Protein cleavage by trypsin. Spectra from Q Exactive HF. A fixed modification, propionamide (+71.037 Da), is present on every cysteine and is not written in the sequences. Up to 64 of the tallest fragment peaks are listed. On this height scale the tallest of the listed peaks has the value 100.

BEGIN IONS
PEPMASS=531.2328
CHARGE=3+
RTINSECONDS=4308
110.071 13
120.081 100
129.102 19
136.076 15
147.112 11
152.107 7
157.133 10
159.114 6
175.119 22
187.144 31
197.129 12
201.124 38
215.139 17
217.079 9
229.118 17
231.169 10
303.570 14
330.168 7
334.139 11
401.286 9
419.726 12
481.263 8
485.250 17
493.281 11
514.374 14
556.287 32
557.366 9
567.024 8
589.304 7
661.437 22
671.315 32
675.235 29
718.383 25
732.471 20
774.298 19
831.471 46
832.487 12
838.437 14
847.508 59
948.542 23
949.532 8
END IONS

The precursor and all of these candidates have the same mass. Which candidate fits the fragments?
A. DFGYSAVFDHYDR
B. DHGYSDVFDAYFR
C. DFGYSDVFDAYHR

Chosen: B (DHGYSDVFDAYFR).

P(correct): 99%
Marked peaks:
110.071 → immonium H
120.081 → immonium F
136.076 → immonium Y
175.119 → y_1
334.139 → int. FDA
485.250 → y_3
556.287 → y_4
671.315 → y_5
675.235 → b_6
774.298 → b_7